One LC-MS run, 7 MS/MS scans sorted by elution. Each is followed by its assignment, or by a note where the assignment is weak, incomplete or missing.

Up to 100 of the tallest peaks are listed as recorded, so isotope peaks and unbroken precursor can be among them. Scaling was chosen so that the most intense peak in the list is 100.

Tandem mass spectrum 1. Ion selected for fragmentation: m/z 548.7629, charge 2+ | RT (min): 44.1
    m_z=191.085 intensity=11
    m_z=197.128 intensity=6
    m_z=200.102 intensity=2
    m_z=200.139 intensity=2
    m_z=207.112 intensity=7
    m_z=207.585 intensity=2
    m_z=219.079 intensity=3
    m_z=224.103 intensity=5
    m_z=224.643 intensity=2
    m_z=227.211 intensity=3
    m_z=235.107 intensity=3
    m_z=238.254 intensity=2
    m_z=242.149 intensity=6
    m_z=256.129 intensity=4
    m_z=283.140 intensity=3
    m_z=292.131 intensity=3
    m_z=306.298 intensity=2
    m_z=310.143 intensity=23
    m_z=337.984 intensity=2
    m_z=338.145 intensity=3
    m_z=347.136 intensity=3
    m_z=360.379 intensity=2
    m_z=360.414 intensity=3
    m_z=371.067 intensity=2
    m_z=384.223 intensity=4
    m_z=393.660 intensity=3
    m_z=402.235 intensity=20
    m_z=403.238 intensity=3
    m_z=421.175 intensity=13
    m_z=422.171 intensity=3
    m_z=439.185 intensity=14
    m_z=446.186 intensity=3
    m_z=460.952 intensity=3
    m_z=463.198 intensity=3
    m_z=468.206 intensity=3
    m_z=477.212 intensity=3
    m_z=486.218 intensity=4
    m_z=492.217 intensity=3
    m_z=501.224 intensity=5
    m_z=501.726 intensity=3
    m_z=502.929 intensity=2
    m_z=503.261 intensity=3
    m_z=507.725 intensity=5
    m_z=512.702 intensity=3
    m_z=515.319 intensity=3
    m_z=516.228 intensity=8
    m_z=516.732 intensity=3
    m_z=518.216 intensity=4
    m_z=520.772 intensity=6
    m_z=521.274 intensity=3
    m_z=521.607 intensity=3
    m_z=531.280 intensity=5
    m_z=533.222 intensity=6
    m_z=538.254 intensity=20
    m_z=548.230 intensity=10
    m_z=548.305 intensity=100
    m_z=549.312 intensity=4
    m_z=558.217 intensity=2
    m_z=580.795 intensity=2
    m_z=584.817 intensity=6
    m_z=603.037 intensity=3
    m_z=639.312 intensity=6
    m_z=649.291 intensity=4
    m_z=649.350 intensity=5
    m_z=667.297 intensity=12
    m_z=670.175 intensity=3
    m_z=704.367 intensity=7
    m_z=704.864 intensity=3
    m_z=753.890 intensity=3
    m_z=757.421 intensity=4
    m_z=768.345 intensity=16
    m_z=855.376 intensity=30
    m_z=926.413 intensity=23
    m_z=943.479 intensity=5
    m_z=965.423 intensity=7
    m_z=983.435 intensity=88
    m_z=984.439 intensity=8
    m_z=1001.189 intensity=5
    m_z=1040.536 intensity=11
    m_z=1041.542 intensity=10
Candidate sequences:
#1 IGASTEVEM(diox)K: fairly high
Mods: dioxidation on M9
Mass error: -0.5 ppm
Cleavages seen: 8 of 9
Ions assigned:
m/z 310.143: y2
m/z 439.185: y3
m/z 538.254: y4
m/z 667.297: y5
m/z 768.345: y6
m/z 855.376: y7
m/z 926.413: y8
m/z 983.435: y9
m/z 492.217: y9²⁺
m/z 242.149: b3
m/z 292.131: y2-H2O
m/z 421.175: y3-H2O
m/z 649.291: y5-H2O
m/z 965.423: y9-H2O
m/z 984.439: y9 iso1

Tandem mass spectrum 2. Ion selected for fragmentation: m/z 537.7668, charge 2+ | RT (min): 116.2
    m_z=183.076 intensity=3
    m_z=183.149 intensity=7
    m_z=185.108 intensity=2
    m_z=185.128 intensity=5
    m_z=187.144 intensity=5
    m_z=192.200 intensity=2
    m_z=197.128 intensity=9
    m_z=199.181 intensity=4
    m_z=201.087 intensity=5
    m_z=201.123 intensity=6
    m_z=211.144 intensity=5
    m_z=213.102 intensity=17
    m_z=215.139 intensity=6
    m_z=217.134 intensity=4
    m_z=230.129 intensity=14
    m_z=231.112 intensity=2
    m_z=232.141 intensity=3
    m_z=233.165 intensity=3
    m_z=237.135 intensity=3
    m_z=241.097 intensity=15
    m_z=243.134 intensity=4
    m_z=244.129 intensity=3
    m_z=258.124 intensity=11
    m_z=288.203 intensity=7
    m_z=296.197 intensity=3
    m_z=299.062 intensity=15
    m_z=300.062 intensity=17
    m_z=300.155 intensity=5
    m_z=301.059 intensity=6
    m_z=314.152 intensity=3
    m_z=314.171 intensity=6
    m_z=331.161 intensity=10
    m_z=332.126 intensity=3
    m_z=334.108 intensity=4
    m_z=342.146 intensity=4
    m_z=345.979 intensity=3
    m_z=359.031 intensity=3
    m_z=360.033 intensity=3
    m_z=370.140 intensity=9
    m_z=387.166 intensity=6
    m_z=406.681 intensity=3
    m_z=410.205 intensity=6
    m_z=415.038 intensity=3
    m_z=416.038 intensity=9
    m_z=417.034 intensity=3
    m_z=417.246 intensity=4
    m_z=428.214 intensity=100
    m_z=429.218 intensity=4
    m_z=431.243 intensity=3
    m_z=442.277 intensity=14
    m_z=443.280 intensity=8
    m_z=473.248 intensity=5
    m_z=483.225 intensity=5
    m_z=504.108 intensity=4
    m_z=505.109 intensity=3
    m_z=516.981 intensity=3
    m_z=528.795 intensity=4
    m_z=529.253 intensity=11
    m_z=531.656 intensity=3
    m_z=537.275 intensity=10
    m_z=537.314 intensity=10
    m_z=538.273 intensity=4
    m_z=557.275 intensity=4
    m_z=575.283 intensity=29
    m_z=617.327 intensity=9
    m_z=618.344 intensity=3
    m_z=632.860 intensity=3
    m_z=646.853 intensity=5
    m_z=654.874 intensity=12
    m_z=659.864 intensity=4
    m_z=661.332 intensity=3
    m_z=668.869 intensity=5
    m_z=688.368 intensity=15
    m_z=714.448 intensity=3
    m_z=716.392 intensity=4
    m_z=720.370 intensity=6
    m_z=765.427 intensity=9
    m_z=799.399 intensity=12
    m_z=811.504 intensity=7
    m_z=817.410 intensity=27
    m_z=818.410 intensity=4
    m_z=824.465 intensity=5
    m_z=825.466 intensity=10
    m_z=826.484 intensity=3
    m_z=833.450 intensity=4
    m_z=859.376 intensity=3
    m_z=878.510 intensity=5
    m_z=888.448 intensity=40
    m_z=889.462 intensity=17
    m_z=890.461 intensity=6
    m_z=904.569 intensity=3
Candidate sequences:
#1 WAELFPSD(-h2o)K: medium
#2 WAELFPS(-h2o)DK: very low
Ions assigned for the leading candidate:
m/z 244.129: y2
m/z 331.161: y3
m/z 428.214: y4
m/z 575.283: y5
m/z 688.368: y6
m/z 817.410: y7
m/z 888.448: y8
m/z 258.124: b2
m/z 387.166: b3
m/z 410.205: y4-H2O
m/z 557.275: y5-H2O
m/z 799.399: y7-H2O
m/z 230.129: a2
m/z 529.253: p-NH3²⁺
m/z 183.076: int. AE-H2O
m/z 201.087: int. AE
m/z 215.139: int. EL-CO
m/z 243.134: int. EL
m/z 314.171: int. AEL
m/z 429.218: y4 iso1
m/z 818.410: y7 iso1

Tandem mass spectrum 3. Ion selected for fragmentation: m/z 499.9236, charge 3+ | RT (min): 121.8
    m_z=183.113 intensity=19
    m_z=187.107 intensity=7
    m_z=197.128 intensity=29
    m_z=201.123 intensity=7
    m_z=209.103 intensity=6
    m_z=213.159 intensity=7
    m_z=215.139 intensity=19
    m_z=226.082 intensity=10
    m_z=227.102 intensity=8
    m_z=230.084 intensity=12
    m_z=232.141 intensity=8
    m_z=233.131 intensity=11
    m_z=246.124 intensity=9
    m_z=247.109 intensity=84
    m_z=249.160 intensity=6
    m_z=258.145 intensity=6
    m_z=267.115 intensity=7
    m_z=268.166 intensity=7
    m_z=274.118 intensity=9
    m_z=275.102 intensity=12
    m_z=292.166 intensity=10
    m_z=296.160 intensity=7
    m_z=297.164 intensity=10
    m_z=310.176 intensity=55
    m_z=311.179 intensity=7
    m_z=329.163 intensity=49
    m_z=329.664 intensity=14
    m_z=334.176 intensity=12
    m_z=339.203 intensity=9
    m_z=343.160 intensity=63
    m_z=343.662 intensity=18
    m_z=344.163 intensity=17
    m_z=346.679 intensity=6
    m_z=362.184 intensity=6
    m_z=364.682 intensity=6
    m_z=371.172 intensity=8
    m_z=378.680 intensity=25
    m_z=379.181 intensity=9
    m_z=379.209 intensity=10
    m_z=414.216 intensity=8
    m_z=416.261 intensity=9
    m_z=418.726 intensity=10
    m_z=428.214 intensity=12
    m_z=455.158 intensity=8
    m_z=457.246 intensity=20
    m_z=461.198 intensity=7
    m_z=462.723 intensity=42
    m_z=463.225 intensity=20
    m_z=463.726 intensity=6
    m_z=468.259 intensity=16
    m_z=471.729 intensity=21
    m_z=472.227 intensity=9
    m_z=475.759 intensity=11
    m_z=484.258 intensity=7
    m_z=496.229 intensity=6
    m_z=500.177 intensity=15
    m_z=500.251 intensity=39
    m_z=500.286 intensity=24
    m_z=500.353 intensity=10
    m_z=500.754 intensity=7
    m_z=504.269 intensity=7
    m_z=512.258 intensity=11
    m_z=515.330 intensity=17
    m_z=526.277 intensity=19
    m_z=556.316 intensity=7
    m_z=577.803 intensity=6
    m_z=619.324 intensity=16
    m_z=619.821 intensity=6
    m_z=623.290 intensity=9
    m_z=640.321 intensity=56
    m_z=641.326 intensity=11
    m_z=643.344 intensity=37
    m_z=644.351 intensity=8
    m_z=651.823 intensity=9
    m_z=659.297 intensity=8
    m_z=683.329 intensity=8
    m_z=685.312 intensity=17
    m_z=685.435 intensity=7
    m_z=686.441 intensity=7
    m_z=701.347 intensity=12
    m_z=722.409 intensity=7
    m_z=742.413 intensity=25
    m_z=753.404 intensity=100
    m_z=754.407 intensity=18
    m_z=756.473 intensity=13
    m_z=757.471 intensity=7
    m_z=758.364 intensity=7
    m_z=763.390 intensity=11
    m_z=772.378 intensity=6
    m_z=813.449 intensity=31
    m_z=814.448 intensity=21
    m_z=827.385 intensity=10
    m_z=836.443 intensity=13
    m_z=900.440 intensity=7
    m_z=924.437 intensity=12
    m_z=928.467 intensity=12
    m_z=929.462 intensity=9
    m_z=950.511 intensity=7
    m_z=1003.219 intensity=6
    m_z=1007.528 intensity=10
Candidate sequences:
#1 PVM(ox)FGHAVSVFYK: high
Mods: oxidation on M3
Mass error: +0.2 ppm
Cleavages seen: 10 of 12
Ions assigned:
m/z 310.176: y2
m/z 457.246: y3
m/z 556.316: y4
m/z 643.344: y5
m/z 742.413: y6
m/z 813.449: y7
m/z 950.511: y8
m/z 475.759: y8²⁺
m/z 1007.528: y9
m/z 504.269: y9²⁺
m/z 577.803: y10²⁺
m/z 197.128: b2
m/z 685.312: b6
m/z 343.160: b6²⁺
m/z 378.680: b7²⁺
m/z 428.214: b8²⁺
m/z 471.729: b9²⁺
m/z 292.166: y2-H2O
m/z 484.258: b5-CH4SO
m/z 924.437: b9-H2O
m/z 462.723: b9-H2O²⁺
m/z 512.258: b10-H2O²⁺
m/z 258.145: int. AVS
m/z 334.176: int. SVF
m/z 311.179: y2 iso1
m/z 343.662: b6²⁺ iso1
m/z 379.181: b7²⁺ iso1
m/z 463.225: b9-H2O²⁺ iso1
m/z 463.726: b9-H2O²⁺ iso2
m/z 472.227: b9²⁺ iso1
m/z 644.351: y5 iso1
m/z 814.448: y7 iso1

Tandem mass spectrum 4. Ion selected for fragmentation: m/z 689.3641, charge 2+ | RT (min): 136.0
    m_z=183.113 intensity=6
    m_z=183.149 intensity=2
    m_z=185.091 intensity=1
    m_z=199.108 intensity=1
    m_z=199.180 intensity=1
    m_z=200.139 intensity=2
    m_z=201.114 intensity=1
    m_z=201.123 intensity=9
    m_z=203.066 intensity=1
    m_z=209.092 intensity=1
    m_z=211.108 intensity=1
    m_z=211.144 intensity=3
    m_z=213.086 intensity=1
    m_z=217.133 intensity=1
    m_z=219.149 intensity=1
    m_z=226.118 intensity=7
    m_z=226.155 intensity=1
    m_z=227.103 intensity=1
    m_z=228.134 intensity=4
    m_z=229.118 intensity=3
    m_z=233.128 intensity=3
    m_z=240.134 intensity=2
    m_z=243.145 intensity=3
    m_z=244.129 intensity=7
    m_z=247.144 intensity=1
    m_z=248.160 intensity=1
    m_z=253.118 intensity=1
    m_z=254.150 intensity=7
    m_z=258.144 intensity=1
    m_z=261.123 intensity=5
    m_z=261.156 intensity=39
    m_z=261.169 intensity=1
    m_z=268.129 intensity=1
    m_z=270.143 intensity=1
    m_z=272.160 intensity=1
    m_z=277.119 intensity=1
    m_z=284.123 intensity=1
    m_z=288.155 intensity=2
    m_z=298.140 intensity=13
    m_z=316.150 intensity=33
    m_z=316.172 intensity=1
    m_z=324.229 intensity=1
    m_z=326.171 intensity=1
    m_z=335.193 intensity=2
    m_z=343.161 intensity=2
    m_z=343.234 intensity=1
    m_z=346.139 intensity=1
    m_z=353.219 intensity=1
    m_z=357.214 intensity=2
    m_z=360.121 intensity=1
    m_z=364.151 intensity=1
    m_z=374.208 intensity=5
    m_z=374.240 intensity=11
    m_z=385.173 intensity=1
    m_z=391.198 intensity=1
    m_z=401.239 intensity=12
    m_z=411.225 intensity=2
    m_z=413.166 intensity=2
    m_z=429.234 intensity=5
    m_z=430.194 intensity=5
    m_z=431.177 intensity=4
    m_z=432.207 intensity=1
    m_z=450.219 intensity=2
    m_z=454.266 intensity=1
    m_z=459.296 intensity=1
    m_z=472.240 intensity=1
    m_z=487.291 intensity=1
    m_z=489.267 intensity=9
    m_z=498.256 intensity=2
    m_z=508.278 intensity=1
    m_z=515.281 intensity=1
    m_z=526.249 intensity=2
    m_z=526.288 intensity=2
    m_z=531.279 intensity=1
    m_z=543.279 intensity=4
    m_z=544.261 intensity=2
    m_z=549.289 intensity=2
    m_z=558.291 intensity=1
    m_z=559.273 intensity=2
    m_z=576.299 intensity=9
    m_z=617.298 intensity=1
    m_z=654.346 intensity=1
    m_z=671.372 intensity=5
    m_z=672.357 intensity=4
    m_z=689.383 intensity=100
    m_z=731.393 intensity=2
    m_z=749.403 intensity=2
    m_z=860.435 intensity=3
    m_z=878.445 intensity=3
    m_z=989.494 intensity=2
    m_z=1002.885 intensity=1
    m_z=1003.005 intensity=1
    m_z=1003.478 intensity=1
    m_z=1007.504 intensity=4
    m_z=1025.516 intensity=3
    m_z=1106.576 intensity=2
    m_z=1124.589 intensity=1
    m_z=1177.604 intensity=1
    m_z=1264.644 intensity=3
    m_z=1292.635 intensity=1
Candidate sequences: no peptide assigned

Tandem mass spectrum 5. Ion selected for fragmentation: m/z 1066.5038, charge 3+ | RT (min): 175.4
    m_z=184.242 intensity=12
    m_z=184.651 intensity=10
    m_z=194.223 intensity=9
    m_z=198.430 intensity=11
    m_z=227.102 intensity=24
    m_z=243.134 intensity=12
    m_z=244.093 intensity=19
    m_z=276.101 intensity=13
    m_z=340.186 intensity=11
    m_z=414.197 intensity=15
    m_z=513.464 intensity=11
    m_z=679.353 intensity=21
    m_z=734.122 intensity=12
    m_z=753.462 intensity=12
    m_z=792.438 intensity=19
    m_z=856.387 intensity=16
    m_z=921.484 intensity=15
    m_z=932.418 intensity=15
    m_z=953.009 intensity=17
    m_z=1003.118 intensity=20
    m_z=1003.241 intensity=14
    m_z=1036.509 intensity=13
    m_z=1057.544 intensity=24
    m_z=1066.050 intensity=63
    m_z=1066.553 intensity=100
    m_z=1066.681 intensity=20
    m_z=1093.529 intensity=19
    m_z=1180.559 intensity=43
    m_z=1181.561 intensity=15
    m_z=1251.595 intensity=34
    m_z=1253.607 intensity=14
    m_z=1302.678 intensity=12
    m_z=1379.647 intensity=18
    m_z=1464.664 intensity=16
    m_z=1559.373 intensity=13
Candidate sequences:
#1 MLYDNAQLAASYLEAYQASGDELFANTAR at M+1: fairly high
Mods: none
Cleavages seen: 8 of 28
Ions assigned:
m/z 679.353: y6
m/z 792.438: y7
m/z 921.484: y8
m/z 1036.509: y9
m/z 1093.529: y10
m/z 1180.559: y11
m/z 1251.595: y12
m/z 1379.647: y13
m/z 932.418: b8-NH3
m/z 243.134: int. LE
m/z 1181.561: y11 iso1

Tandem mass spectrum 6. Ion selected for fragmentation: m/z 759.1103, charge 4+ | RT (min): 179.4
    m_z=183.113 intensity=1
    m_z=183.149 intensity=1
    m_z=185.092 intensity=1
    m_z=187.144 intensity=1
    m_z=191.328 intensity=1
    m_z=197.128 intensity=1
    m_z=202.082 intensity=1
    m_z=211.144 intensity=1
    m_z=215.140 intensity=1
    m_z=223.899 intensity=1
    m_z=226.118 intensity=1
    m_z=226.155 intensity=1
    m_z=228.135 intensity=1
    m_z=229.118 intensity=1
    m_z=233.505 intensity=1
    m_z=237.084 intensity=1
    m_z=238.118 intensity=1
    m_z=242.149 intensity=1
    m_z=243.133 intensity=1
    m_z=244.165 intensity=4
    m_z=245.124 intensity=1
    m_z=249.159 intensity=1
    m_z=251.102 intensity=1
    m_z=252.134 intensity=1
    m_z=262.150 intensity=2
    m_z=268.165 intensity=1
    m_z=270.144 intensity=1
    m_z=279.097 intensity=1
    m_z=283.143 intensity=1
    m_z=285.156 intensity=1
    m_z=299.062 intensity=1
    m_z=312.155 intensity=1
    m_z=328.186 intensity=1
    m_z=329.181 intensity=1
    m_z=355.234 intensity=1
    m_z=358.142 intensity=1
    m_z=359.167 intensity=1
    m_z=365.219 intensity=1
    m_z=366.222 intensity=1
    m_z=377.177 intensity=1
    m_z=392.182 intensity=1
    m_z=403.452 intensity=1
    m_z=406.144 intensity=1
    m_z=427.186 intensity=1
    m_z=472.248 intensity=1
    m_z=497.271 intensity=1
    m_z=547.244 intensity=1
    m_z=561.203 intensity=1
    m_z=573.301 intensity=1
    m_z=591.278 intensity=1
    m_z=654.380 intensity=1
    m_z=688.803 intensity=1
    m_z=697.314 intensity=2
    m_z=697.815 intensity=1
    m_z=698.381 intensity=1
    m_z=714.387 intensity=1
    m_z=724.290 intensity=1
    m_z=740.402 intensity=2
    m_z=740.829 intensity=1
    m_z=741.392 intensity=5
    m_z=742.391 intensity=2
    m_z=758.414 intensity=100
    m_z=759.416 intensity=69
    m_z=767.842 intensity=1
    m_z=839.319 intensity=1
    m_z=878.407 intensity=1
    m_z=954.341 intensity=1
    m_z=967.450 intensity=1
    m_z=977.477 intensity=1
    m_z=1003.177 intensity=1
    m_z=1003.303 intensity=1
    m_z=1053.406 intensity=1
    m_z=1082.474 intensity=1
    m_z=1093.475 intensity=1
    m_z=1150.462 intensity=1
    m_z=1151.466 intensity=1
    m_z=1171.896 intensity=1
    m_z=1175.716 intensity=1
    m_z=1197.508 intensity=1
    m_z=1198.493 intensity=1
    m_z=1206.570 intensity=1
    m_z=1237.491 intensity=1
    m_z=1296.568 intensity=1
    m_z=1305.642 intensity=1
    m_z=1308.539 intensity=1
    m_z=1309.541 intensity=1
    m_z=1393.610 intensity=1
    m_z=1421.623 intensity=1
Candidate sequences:
#1 GVQFM(ox)LDAVIDYLASPVDDGEVEGHDPK at M+1: fairly high
Mods: oxidation on M5
Cleavages seen: 10 of 27
Ions assigned:
m/z 244.165: y2
m/z 967.450: y9
m/z 1082.474: y10
m/z 1197.508: y11
m/z 1296.568: y12
m/z 1393.610: y13
m/z 697.314: y13²⁺
m/z 740.829: y14²⁺
m/z 285.156: b3
m/z 878.407: b8
m/z 977.477: b9
m/z 226.155: y2-H2O
m/z 688.803: y13-NH3²⁺
m/z 767.842: y15-NH3²⁺
m/z 312.155: int. PVD
m/z 328.186: int. VID
m/z 392.182: int. IDY
m/z 697.815: y13²⁺ iso1

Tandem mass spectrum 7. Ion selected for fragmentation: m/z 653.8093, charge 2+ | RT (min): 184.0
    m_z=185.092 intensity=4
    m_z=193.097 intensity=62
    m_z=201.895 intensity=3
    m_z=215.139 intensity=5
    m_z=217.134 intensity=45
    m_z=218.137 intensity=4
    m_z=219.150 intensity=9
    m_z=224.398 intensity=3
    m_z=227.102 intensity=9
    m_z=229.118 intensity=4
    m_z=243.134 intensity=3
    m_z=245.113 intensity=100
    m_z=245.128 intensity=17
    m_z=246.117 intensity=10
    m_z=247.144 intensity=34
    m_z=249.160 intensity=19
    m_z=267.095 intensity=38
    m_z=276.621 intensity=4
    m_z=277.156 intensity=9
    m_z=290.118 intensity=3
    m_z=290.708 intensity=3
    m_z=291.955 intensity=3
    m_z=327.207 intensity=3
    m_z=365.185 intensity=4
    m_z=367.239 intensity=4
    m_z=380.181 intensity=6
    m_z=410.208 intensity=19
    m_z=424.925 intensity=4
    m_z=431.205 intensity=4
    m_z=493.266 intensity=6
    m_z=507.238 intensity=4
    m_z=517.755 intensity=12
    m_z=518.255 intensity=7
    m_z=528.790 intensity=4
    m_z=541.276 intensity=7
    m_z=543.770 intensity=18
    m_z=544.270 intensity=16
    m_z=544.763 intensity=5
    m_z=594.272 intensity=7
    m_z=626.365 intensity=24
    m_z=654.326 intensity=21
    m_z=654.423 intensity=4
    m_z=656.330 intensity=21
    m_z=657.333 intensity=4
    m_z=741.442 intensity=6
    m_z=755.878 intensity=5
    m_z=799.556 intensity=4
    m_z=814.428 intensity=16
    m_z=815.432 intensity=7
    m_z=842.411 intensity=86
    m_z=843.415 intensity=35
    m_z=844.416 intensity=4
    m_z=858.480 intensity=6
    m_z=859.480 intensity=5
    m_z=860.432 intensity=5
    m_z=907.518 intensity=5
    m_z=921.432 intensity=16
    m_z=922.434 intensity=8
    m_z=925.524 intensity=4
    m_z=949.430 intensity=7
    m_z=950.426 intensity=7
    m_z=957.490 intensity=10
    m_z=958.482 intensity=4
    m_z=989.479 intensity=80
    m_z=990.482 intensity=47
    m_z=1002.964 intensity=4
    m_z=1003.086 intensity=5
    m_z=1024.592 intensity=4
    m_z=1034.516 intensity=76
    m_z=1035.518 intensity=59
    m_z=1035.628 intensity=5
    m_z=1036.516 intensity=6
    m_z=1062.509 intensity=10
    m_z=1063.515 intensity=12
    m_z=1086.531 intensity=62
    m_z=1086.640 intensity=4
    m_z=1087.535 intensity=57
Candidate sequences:
#1 GYPFWYLIPE and a sodium ion in place of a proton (+21.982 Da), position not fixed by the fragments: fairly high
Ions assigned:
m/z 267.095: y2
m/z 380.181: y3
m/z 493.266: y4
m/z 656.330: y5
m/z 842.411: y6
m/z 989.479: y7
m/z 1086.531: y8
m/z 193.097: a2
m/z 594.272: int. YPFW
m/z 657.333: y5 iso1
m/z 843.415: y6 iso1
m/z 844.416: y6 iso2
m/z 990.482: y7 iso1
m/z 1087.535: y8 iso1

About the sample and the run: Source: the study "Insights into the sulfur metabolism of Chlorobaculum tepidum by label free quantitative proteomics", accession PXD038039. Sample from Chlorobaculum tepidum TLS. Sample conditions: material: whole cell lysate; time: 40 hours post incubation. Proteolytic enzyme: trypsin. Fragmentation: HCD.